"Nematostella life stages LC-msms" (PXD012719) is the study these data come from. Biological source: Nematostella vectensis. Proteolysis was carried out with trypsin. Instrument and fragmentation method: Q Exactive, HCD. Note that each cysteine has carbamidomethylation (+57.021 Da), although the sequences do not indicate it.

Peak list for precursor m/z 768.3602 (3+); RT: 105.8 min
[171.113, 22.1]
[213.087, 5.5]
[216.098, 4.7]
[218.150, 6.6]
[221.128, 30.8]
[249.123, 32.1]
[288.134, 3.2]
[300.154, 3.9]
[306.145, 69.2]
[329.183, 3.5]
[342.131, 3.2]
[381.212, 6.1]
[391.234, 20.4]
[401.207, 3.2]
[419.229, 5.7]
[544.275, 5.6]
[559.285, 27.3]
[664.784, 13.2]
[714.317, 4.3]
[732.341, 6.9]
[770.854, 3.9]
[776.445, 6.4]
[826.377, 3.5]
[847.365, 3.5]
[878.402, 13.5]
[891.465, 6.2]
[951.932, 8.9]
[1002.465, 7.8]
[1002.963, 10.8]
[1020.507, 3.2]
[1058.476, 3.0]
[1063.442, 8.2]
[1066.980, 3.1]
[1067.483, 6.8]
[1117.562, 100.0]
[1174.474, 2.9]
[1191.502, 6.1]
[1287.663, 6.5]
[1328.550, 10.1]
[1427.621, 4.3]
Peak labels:
m/z 218.150: y2
m/z 381.212: y3
m/z 544.275: y4
m/z 732.341: y6
m/z 847.365: y7
m/z 1063.442: y9
m/z 1191.502: y10
m/z 1328.550: y11
m/z 664.784: y11^2
m/z 1427.621: y12
m/z 714.317: y12^2
m/z 770.854: y13^2
m/z 878.402: y15^2
m/z 951.932: y16^2
m/z 1002.465: y17^2
m/z 1066.980: y18^2
m/z 171.113: b2
m/z 300.154: b3
m/z 401.207: b4
m/z 1174.474: y10-NH3
m/z 826.377: y14-NH3^2
m/z 1058.476: y18-NH3^2
m/z 329.183: internal SQI
m/z 1002.963: y17^2 13C
m/z 1067.483: y18^2 13C
ID: GLETFSQIVHQSEDGMYYAK (0.99)
PTMs: none
Mass error: +0.5 ppm
Backbone bonds with an ion: 14 of 19
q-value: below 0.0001
Protein match: Beta-hexosaminidase (NEMVEDRAFT_v1g237718, A7RET7)
Measured neutral mass: 2302.059 Da